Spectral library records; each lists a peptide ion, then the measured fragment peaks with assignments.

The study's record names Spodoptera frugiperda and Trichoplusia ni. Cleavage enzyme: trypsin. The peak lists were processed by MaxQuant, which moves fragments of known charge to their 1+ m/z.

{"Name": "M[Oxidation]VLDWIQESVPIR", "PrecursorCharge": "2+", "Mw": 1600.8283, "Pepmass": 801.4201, "peakList": [[1464.787, 51], [1454.796, 23, "y12"], [1355.731, 446, "y11"], [1338.710, 19, "y11-NH3"], [1242.647, 615, "y10"], [1224.631, 44, "y10-H2O"], [1190.595, 87], [1127.620, 516, "y9"], [1110.597, 28, "y9-NH3"], [1030.565, 37], [941.541, 502, "y8"], [929.513, 23], [830.449, 84], [828.457, 581, "y7"], [811.433, 77, "y7-NH3"], [810.445, 40, "y7-H2O"], [774.385, 22, "b6"], [717.363, 47], [700.398, 194, "y6"], [682.388, 30, "y6-H2O"], [661.301, 66, "b5"], [646.326, 41], [633.307, 56, "a5"], [597.303, 42, "b5-CH4SO"], [571.356, 248, "y5"], [562.233, 32], [528.283, 24, "LDWI internal"], [524.250, 28], [484.324, 100, "y4"], [475.222, 216, "b4"], [449.149, 23], [415.199, 91, "LDW internal"], [411.224, 86, "b4-CH4SO"], [385.256, 533, "y3"], [368.229, 175, "y3-NH3"], [367.244, 20, "y3-H2O"], [360.195, 402, "b3"], [342.185, 33, "b3-H2O"], [338.171, 23], [328.187, 24, "VLD internal"], [302.113, 48, "DW internal"], [300.154, 62], [296.197, 154, "b3-CH4SO"], [278.186, 50], [274.119, 25, "DW-CO internal"], [272.179, 30], [268.166, 70], [258.109, 28, "QE internal"], [247.111, 452, "b2"], [242.150, 21, "IQ internal"], [229.118, 25, "LD internal"], [223.144, 19], [219.116, 999, "a2"], [211.144, 36, "PI internal"], [183.149, 36, "PI-CO internal"], [183.113, 89, "b2-CH4SO"], [175.119, 220, "y1"], [159.092, 155, "imm. W"], [155.118, 278], [148.043, 28], [130.032, 41], [127.087, 62], [120.081, 26], [110.097, 37]]}
P(correct): 99%

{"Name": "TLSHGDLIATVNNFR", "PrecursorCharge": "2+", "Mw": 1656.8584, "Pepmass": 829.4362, "peakList": [[1443.737, 208, "y13"], [1356.703, 384, "y12"], [1219.643, 999, "y11"], [1162.621, 301, "y10"], [1083.499, 109], [1047.596, 405, "y9"], [1002.464, 68], [942.487, 95], [935.531, 104], [934.509, 316, "y8"], [871.431, 94], [821.426, 777, "y7"], [811.521, 108], [786.398, 106], [750.391, 244, "y6"], [724.363, 130, "b7"], [696.364, 79, "a7"], [649.341, 114, "y5"], [623.315, 86], [611.278, 206, "b6"], [550.274, 119, "y4"], [536.287, 75], [510.231, 139], [487.248, 80], [484.242, 87], [473.327, 246], [472.324, 130], [470.306, 165], [469.301, 99], [439.229, 65, "b4"], [423.200, 131, "HGDL internal"], [421.219, 69, "b4-H2O"], [411.234, 100, "a4"], [397.147, 169, "SHGD internal"], [373.209, 335], [359.239, 62], [356.218, 505], [342.214, 145], [310.114, 144, "HGD internal"], [282.120, 62, "SHG internal"], [262.086, 97], [251.150, 82], [243.134, 85], [227.175, 156, "LI internal"], [227.103, 64], [225.098, 351, "SH internal"], [223.155, 61], [215.139, 262, "b2"], [201.123, 131, "LS internal"], [199.180, 74, "LI-CO internal"], [197.128, 74, "b2-H2O"], [197.103, 185, "SH-CO internal"], [195.088, 117, "HG internal"], [187.144, 452, "a2"], [179.093, 85], [175.119, 617, "y1"], [158.092, 89, "y1-NH3"], [147.113, 134], [142.123, 68], [136.076, 134], [130.086, 67], [129.102, 127], [120.081, 186, "imm. F"], [110.072, 796, "imm. H"]]}
P(correct): 99%

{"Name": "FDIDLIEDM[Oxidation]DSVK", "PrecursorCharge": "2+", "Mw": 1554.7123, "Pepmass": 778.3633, "peakList": [[1229.631, 68, "y11-CH4SO"], [1180.542, 156, "y10"], [1117.533, 90], [1116.544, 181, "y10-CH4SO"], [1065.514, 149, "y9"], [1004.579, 355], [1001.529, 218], [952.429, 402, "y8"], [888.436, 494, "y8-CH4SO"], [839.343, 488, "y7"], [831.510, 146], [821.336, 89, "y7-H2O"], [775.347, 442, "y7-CH4SO"], [757.336, 103], [710.303, 171, "y6"], [668.447, 102], [656.344, 77], [646.305, 188, "y6-CH4SO"], [604.300, 90, "b5"], [595.274, 207, "y5"], [581.330, 109], [576.305, 102, "a5"], [559.278, 112], [551.228, 65], [531.278, 176, "y5-CH4SO"], [491.214, 480, "b4"], [457.229, 95, "DIDL internal"], [448.240, 128, "y4"], [442.278, 168], [438.144, 564], [424.255, 148], [376.187, 213, "b3"], [374.102, 67], [344.148, 280, "DID internal"], [342.203, 200, "IDL internal"], [333.214, 228, "y3"], [331.165, 138], [325.187, 209], [324.101, 349], [323.117, 69], [303.172, 69], [296.106, 546], [279.080, 92], [263.103, 958, "b2"], [235.108, 387, "a2"], [233.165, 73], [229.118, 535], [227.176, 79], [218.150, 78], [217.098, 221], [201.124, 377], [200.140, 87], [199.180, 106], [191.118, 65], [183.149, 71], [183.113, 72], [175.119, 120], [147.113, 259, "y1"], [136.076, 184], [133.043, 182], [130.087, 123, "y1-NH3"], [129.103, 214, "y1-H2O"], [120.081, 999, "imm. F"], [110.072, 256]]}
P(correct): 99%

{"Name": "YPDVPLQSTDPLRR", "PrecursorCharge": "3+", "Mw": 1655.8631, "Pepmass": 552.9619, "peakList": [[1493.809, 165, "y13"], [1396.754, 281, "y12"], [1281.727, 313, "y11"], [1264.702, 39, "y11-NH3"], [1187.582, 37], [1182.659, 995, "y10"], [1165.636, 107, "y10-NH3"], [1116.544, 43], [1026.562, 38], [1008.549, 42], [972.522, 83, "y8"], [955.496, 69, "y8-NH3"], [936.478, 112], [849.446, 32], [844.463, 60, "y7"], [827.437, 44, "y7-NH3"], [761.431, 54], [741.381, 62], [736.363, 105], [642.301, 217], [624.294, 49], [543.300, 62], [541.357, 999, "y4"], [524.331, 147, "y4-NH3"], [507.293, 42], [491.188, 35], [481.325, 31], [447.224, 57], [432.172, 50, "QSTD internal"], [385.256, 102], [376.149, 151, "b3"], [367.245, 66, "PLR internal"], [339.203, 141, "PLQ internal"], [312.155, 150, "PDV internal"], [284.161, 41], [261.122, 65, "b2"], [258.145, 42], [246.180, 30], [243.133, 35], [242.150, 30, "LQ internal"], [240.134, 43], [233.129, 85, "a2"], [231.097, 59], [215.139, 73], [213.087, 682, "PD internal"], [211.144, 105, "PL internal"], [201.123, 40], [197.129, 50, "VP internal"], [187.108, 59], [185.092, 145, "PD-CO internal"], [183.149, 172, "PL-CO internal"], [175.119, 410, "y1"], [173.129, 140], [171.113, 102], [169.134, 66, "VP-CO internal"], [147.113, 108], [147.044, 75], [143.118, 433], [136.076, 862, "imm. Y"], [130.086, 69], [129.102, 97], [120.081, 93], [119.049, 69], [110.072, 160]]}
P(correct): 99%